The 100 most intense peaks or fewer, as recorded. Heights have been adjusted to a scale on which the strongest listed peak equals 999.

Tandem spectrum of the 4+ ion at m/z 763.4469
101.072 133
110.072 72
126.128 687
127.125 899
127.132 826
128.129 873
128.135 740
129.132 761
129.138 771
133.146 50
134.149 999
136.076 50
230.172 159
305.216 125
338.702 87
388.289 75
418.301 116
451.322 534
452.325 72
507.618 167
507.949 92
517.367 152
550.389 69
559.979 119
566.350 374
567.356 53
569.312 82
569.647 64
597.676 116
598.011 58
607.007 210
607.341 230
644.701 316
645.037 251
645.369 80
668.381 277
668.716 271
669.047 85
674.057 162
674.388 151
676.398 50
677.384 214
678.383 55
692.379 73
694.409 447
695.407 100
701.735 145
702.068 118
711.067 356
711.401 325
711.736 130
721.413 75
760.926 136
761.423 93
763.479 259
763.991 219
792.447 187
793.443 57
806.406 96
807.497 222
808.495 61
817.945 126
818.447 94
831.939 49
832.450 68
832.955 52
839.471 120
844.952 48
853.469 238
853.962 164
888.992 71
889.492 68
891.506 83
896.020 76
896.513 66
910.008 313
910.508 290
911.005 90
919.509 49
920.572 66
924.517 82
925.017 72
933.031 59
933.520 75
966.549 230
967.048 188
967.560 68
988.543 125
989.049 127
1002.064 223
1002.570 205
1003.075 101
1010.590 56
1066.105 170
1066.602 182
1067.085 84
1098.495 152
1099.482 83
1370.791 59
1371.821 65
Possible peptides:
#1 (tmtpro)-YRGEYK(tmtpro)DNALLAQLIQDK(tmtpro) (prob. 0.99)
Mods: a TMTpro tag on the N-terminus, a TMTpro tag on K6 and a TMTpro tag on K18
Formula: C119[13C]21H227N29[15N]6O39
Precursor error: +6.6 ppm
Bonds covered: 11 of 17
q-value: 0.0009
Source protein: Syntaxin-binding protein 1 (Stxbp1, O08599)
Observed mass: 3049.758 Da
Peak assignments:
* 451.32 = y1
* 566.35 = y2
* 694.41 = y3
* 807.50 = y4
* 920.57 = y5
* 760.93 = b7++
* 507.62 = b7+++
* 817.95 = b8++
* 853.47 = b9++
* 569.31 = b9+++
* 910.01 = b10++
* 607.01 = b10+++
* 966.55 = b11++
* 644.70 = b11+++
* 1002.06 = b12++
* 668.38 = b12+++
* 1066.11 = b13++
* 711.07 = b13+++
* 676.40 = y3-H2O
* 677.38 = y3-NH3
* 338.70 = y3-H2O++
* 844.95 = b9-NH3++
* 711.40 = YK(tmtpro)D internal
* 101.07 = imm(Q)
* 136.08 = imm(Y)
* 305.22 = intact tag
* 126.13 = reporter
* 127.13 = reporter
* 127.13 = reporter
* 128.13 = reporter
* 128.14 = reporter
* 129.13 = reporter
* 129.14 = reporter
* 133.15 = reporter
* 134.15 = reporter
* 452.33 = y1 M+1
* 507.95 = b7+++ M+1
* 567.36 = y2 M+1
* 569.65 = b9+++ M+1
* 607.34 = b10+++ M+1
* 645.04 = b11+++ M+1
* 645.37 = b11+++ M+2
* 668.72 = b12+++ M+1
* 669.05 = b12+++ M+2
* 678.38 = y3-NH3 M+1
* 695.41 = y3 M+1
* 761.42 = b7++ M+1
* 808.50 = y4 M+1
* 818.45 = b8++ M+1
* 910.51 = b10++ M+1
* 911.01 = b10++ M+2
* 967.05 = b11++ M+1
* 1002.57 = b12++ M+1
* 1003.08 = b12++ M+2
* 1066.60 = b13++ M+1

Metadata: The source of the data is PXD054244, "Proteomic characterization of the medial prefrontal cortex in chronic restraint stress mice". The origin of the sample is Mus musculus. Sample conditions: material: medial prefrontal cortex. The peptides come from proteins digested with trypsin. Instrument | Orbitrap Fusion Lumos.